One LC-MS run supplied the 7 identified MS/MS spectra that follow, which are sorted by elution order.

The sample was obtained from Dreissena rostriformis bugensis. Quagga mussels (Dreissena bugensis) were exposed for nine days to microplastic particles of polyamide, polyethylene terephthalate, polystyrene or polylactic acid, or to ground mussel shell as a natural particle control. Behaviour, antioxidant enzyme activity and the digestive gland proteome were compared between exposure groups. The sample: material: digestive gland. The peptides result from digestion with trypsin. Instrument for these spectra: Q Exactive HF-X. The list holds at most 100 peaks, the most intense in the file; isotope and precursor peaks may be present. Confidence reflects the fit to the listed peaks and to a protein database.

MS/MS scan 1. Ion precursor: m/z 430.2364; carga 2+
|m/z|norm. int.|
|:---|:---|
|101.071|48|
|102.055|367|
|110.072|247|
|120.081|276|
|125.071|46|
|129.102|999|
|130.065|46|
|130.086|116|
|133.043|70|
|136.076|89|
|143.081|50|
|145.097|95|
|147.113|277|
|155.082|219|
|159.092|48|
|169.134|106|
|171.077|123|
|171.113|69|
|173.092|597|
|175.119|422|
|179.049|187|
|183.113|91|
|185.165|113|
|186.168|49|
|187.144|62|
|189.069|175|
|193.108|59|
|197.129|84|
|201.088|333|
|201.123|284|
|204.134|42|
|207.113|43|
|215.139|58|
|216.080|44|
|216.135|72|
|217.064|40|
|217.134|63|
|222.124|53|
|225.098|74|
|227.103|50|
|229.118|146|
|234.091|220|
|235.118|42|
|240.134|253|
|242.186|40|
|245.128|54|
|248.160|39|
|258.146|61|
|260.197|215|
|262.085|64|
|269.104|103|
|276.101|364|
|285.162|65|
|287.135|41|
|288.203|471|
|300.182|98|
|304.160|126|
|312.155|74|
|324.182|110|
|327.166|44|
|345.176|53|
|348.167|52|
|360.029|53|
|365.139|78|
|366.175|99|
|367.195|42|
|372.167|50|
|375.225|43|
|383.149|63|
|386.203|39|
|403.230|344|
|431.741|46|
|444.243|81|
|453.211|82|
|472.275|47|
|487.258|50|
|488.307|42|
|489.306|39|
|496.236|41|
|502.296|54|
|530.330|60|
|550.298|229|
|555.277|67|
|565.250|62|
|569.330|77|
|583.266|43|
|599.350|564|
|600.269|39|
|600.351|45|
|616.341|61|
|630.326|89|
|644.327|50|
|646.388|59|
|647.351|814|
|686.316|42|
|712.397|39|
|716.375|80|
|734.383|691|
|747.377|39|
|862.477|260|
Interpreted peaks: 147.113 -> y1, 260.197 -> y2, 375.225 -> y3, 488.307 -> y4, 712.397 -> y6, 372.167 -> b3, 129.102 -> y1-H2O, 130.086 -> y1-NH3, 242.186 -> y2-H2O, 207.113 -> a2, 110.072 -> imm. H, 120.081 -> imm. F
Peptide: FSHLDLK
Match confidence: 90%
Alternatives: none found
Mods: none
Chemical formula: C40H62N10O11
Theoretical neutral mass: 858.4600 Da
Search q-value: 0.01
Order not fixed by the main ion series: S2-H3

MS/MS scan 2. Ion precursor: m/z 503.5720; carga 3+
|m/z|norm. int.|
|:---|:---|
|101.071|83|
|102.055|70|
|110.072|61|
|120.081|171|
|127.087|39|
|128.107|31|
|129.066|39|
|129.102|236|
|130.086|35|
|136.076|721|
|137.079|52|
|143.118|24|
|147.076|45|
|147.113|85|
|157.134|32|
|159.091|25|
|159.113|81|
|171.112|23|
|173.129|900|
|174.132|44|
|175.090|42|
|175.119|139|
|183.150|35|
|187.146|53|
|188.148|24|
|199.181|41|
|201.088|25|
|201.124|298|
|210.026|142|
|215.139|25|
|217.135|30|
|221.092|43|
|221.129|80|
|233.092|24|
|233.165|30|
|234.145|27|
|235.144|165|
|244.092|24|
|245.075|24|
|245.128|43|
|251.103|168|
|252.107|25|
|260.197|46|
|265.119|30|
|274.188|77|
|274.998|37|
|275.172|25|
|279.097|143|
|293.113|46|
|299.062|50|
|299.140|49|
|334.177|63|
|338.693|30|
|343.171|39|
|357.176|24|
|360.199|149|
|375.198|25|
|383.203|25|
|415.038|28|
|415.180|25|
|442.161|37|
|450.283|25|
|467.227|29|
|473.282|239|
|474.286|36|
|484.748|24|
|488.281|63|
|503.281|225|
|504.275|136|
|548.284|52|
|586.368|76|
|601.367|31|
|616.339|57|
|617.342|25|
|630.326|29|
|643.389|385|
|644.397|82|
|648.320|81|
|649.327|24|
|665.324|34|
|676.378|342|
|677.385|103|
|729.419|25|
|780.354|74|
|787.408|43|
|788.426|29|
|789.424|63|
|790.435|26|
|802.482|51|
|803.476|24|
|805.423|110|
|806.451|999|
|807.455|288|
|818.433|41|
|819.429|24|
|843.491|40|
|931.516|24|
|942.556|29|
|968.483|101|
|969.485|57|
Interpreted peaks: 147.113 -> y1, 450.283 -> y3, 676.378 -> y5, 338.693 -> y5(2+), 805.423 -> y6, 968.483 -> y7, 484.748 -> y7(2+), 129.102 -> y1-H2O, 130.086 -> y1-NH3, 217.135 -> y3-NH3(2+), 787.408 -> y6-H2O, 245.128 -> b2-H2O, 235.144 -> a2, 383.203 -> internal PER, 442.161 -> internal YDY, 102.055 -> imm. E, 120.081 -> imm. F, 136.076 -> imm. Y, 137.079 -> imm. Y isotope, 677.385 -> y5 isotope, 969.485 -> y7 isotope
Peptide: VYDYYEPERFK
Match confidence: 99%
Alternatives: none found
Mods: none
Chemical formula: C72H97N15O21
Theoretical neutral mass: 1507.6983 Da
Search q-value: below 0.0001
Order not fixed by the main ion series: V1-Y4, P7-E8, R9-F10
Further peaks fit a co-eluting peptide: TVYGIIGQR, 2+, precursor 503.79. Ions: 175.119 -> y1, 201.124 -> b2, 360.199 -> y3, 473.282 -> y4, 586.368 -> y5, 643.389 -> y6, 806.451 -> y7

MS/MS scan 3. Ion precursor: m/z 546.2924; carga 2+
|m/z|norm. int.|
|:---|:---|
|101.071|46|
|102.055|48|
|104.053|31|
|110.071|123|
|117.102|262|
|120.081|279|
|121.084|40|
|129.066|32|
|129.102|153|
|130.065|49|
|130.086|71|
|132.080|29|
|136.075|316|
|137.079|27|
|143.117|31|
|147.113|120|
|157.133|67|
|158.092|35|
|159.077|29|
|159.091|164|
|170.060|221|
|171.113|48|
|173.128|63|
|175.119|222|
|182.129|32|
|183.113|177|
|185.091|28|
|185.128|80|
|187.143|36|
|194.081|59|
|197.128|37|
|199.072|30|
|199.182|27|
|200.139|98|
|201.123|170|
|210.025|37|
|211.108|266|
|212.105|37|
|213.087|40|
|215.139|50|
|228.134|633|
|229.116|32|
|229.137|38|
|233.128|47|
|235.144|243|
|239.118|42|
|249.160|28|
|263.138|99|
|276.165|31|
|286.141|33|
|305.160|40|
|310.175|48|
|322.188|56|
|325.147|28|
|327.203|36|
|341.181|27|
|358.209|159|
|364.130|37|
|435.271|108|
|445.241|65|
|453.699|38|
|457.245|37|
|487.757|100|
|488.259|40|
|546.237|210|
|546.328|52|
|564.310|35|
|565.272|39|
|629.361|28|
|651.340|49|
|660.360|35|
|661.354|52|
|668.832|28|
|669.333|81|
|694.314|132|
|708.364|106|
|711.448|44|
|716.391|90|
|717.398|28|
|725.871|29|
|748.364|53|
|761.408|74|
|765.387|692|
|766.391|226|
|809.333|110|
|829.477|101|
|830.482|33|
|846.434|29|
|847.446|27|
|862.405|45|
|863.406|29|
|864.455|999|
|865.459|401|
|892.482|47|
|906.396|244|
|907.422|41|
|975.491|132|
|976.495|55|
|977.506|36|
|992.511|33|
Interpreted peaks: 175.119 -> y1, 322.188 -> y2, 435.271 -> y3, 564.310 -> y4, 651.340 -> y5, 708.364 -> y6, 765.387 -> y7, 864.455 -> y8, 992.511 -> y9, 228.134 -> b2, 327.203 -> b3, 158.092 -> y1-NH3, 305.160 -> y2-NH3, 748.364 -> y7-NH3, 846.434 -> y8-H2O, 975.491 -> y9-NH3, 487.757 -> y9-H2O(2+), 211.108 -> b2-NH3, 310.175 -> b3-NH3, 200.139 -> a2, 101.071 -> imm. Q, 102.055 -> imm. E, 120.081 -> imm. F, 121.084 -> imm. F isotope, 229.137 -> b2 isotope, 488.259 -> y9-H2O(2+) isotope, 766.391 -> y7 isotope, 865.459 -> y8 isotope, 976.495 -> y9-NH3 isotope, 977.506 -> y9-NH3 2nd isotope
Peptide: VQVGGSELFR
Match confidence: 90%
Alternatives: none found
Mods: none
Chemical formula: C48H78N14O15
Theoretical neutral mass: 1090.5771 Da
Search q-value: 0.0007
Order not fixed by the main ion series: none

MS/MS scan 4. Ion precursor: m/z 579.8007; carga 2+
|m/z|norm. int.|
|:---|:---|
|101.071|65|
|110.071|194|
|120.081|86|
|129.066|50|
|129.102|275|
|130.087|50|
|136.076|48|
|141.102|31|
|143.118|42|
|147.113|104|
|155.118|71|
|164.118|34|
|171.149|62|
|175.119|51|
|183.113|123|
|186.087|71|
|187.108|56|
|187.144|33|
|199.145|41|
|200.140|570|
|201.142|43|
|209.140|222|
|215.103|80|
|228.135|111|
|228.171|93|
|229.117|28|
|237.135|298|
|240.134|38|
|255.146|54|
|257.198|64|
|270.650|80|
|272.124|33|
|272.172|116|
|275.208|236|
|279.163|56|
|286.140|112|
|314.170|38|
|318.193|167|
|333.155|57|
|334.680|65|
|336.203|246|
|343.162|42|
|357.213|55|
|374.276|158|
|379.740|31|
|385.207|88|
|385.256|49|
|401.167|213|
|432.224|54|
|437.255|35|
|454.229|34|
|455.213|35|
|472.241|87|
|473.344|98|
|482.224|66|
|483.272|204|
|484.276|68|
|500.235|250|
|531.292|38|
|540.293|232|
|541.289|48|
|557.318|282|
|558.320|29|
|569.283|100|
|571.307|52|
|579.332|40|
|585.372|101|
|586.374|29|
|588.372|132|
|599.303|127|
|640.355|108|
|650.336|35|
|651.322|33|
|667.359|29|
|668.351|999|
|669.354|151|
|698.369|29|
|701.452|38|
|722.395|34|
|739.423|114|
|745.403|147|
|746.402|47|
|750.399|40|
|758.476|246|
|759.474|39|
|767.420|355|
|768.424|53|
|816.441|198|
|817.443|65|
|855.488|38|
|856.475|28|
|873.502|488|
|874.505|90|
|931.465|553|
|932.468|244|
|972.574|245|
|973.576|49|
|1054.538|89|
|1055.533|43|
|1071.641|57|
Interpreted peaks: 175.119 -> y1, 272.172 -> y2, 385.256 -> y3, 585.372 -> y5, 745.403 -> y6, 816.441 -> y7, 931.465 -> y8, 228.135 -> b2, 343.162 -> b3, 255.146 -> y2-NH3, 200.140 -> a2, 201.142 -> a2 isotope, 586.374 -> y5 isotope, 746.402 -> y6 isotope, 817.443 -> y7 isotope, 932.468 -> y8 isotope
Peptide: NIDAC(cam)SILPR
Match confidence: 99%
Alternatives: none found
Mods: carbamidomethylation on C5
Chemical formula: C48H83N15O16S
Theoretical neutral mass: 1157.5863 Da
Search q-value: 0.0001
Order not fixed by the main ion series: N1-I2, S6-I7

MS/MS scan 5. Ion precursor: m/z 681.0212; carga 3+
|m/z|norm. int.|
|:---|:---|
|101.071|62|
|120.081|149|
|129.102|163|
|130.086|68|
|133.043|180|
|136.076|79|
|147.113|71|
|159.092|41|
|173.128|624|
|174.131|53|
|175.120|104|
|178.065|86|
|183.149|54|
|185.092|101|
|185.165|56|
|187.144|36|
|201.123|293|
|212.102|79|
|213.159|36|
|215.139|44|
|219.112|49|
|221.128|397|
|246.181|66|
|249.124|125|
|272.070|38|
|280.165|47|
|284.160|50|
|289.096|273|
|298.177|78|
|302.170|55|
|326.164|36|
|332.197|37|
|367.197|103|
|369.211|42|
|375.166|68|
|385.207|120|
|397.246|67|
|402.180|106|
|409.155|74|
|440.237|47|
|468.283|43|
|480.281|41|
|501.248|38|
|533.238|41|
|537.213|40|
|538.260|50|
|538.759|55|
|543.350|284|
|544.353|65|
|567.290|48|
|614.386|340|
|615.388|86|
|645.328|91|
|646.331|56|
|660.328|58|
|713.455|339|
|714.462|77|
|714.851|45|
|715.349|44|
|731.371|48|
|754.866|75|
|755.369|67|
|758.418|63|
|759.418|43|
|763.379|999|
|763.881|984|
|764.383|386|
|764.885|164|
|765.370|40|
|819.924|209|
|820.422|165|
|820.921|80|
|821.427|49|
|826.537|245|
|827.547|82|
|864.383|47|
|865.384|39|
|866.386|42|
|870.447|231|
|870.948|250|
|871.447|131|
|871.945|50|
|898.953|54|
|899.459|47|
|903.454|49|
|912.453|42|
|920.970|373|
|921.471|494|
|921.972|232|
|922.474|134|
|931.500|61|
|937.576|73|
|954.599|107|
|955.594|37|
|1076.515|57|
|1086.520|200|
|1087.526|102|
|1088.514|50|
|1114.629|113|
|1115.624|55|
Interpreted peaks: 175.120 -> y1, 1086.520 -> y9, 714.851 -> y11(2+), 763.379 -> y12(2+), 819.924 -> y13(2+), 870.447 -> y14(2+), 920.970 -> y15(2+), 201.123 -> b2, 302.170 -> b3, 754.866 -> y12-NH3(2+), 912.453 -> y15-NH3(2+), 284.160 -> b3-H2O, 385.207 -> b4-H2O, 173.128 -> a2, 440.237 -> internal PWR, 101.071 -> imm. Q, 136.076 -> imm. Y, 159.092 -> imm. W, 174.131 -> a2 isotope, 715.349 -> y11(2+) isotope, 755.369 -> y12-NH3(2+) isotope, 763.881 -> y12(2+) isotope, 764.383 -> y12(2+) 2nd isotope, 764.885 -> y12(2+) 3rd isotope, 820.422 -> y13(2+) isotope, 820.921 -> y13(2+) 2nd isotope, 821.427 -> y13(2+) 3rd isotope, 870.948 -> y14(2+) isotope, 871.447 -> y14(2+) 2nd isotope, 871.945 -> y14(2+) 3rd isotope, 921.471 -> y15(2+) isotope, 921.972 -> y15(2+) 2nd isotope, 922.474 -> y15(2+) 3rd isotope, 1087.526 -> y9 isotope
Peptide: SLTTLPWRPSTYYQTAR
Match confidence: 90%
Alternatives: none found
Mods: none
Chemical formula: C93H141N25O27
Theoretical neutral mass: 2040.0429 Da
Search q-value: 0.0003
Order not fixed by the main ion series: S1-L2, W7-R8, P9-A16
Further peaks fit a co-eluting peptide: TFC(cam)QLVAPTVVK, 2+, precursor 681.88. Ions: 147.113 -> y1, 246.181 -> y2, 249.124 -> b2, 409.155 -> b3, 537.213 -> b4, 543.350 -> y5, 614.386 -> y6, 713.455 -> y7, 826.537 -> y8, 954.599 -> y9, 1114.629 -> y10

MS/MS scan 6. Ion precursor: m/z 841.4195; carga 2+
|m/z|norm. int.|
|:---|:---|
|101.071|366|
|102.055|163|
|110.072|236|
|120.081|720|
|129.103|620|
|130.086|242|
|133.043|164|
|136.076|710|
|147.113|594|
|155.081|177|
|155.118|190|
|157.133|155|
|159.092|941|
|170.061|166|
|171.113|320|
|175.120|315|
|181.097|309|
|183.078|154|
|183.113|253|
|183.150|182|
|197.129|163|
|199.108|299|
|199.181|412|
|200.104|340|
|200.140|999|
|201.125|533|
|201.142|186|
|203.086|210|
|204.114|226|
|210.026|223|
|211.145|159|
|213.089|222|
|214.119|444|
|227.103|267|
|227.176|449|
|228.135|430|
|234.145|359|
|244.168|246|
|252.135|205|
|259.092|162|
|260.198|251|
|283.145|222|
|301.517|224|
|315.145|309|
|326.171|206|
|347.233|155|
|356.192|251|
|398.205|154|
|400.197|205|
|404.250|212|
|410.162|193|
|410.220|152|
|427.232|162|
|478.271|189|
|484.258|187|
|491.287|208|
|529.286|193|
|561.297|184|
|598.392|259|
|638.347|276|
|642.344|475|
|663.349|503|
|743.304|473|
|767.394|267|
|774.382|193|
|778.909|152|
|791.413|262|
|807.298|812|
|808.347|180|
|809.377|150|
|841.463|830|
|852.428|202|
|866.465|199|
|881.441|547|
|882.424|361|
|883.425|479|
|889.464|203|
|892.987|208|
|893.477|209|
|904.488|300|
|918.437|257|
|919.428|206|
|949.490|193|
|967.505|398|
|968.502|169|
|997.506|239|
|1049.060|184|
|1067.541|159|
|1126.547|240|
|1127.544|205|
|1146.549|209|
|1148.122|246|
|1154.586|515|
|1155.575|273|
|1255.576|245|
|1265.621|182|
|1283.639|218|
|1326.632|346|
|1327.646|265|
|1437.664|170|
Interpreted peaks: 147.113 -> y1, 234.145 -> y2, 347.233 -> y3, 478.271 -> y4, 663.349 -> y6, 791.413 -> y7, 904.488 -> y8, 1067.541 -> y9, 1154.586 -> y10, 214.119 -> b2, 400.197 -> b3, 129.103 -> y1-H2O, 130.086 -> y1-NH3, 774.382 -> y7-NH3, 1265.621 -> y11-NH3, 427.232 -> internal LQGQ, 101.071 -> imm. Q, 136.076 -> imm. Y, 159.092 -> imm. W
Peptide: VNWQSYLQGQMISK
Match confidence: 99%
Alternatives: none found
Mods: none
Chemical formula: C75H116N20O22S
Theoretical neutral mass: 1680.8294 Da
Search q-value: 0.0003
Order not fixed by the main ion series: V1-N2, G9-Q10

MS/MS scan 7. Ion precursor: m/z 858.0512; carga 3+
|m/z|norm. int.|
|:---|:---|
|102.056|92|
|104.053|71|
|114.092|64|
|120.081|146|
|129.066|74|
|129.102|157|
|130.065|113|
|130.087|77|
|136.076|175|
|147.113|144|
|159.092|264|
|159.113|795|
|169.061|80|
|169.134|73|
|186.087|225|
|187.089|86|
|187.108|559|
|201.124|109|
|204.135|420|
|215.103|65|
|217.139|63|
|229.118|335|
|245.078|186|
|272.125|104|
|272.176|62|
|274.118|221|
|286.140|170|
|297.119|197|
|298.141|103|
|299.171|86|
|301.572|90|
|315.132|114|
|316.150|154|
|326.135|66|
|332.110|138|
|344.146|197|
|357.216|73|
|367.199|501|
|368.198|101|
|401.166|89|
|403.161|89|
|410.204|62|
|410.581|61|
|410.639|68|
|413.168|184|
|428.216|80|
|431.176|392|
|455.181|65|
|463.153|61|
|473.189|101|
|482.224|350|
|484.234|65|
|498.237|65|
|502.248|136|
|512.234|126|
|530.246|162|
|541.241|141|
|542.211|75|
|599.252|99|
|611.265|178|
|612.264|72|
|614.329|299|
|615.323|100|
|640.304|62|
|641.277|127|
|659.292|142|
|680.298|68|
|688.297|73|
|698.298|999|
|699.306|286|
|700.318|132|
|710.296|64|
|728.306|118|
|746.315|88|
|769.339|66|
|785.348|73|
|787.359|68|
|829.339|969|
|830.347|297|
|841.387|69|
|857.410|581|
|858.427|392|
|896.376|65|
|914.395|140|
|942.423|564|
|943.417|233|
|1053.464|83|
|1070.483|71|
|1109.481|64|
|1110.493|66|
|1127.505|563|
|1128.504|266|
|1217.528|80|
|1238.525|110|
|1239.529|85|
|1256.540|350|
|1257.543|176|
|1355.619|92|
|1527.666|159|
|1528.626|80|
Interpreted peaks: 147.113 -> y1, 204.135 -> y2, 367.199 -> y3, 482.224 -> y4, 611.265 -> y5, 698.298 -> y6, 829.339 -> y7, 942.423 -> y8, 1070.483 -> y9, 1127.505 -> y10, 1256.540 -> y11, 1355.619 -> y12, 1527.666 -> y14, 187.108 -> b2, 316.150 -> b3, 431.176 -> b4, 530.246 -> b5, 659.292 -> b6, 746.315 -> b7, 1217.528 -> b11, 129.102 -> y1-H2O, 130.087 -> y1-NH3, 1053.464 -> y9-NH3, 1109.481 -> y10-H2O, 1238.525 -> y11-H2O, 298.141 -> b3-H2O, 413.168 -> b4-H2O, 512.234 -> b5-H2O, 641.277 -> b6-H2O, 728.306 -> b7-H2O, 914.395 -> b8-H2O, 159.113 -> a2, 502.248 -> a5, 186.087 -> internal GQ, 201.124 -> internal VE-CO, 215.103 -> internal DV, 229.118 -> internal VE, 245.078 -> internal ED, 272.125 -> internal GDV, 274.118 -> internal SW, 286.140 -> internal LGD, 297.119 -> internal EGQ-H2O, 299.171 -> internal GQL, 315.132 -> internal EGQ, 326.135 -> internal VED-H2O, 332.110 -> internal SED, 344.146 -> internal VED, 401.166 -> internal GDVE, 403.161 -> internal ESW, 428.216 -> internal EGQL, 463.153 -> internal MSED, 473.189 -> internal EDVE, 102.056 -> imm. E, 104.053 -> imm. M, 136.076 -> imm. Y, 159.092 -> imm. W, 368.198 -> y3 isotope, 612.264 -> y5 isotope, 699.306 -> y6 isotope, 830.347 -> y7 isotope, 1110.493 -> y10-H2O isotope, 1128.504 -> y10 isotope, 1239.529 -> y11-H2O isotope, 1257.543 -> y11 isotope
Peptide: SVEDVESWLGDVEGQLMSEDYGK
Match confidence: 99%
Alternatives: none found
Mods: none
Chemical formula: C110H166N26O43S
Theoretical neutral mass: 2571.1323 Da
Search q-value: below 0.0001
Order not fixed by the main ion series: S1-V2, W8-L9, G10-D11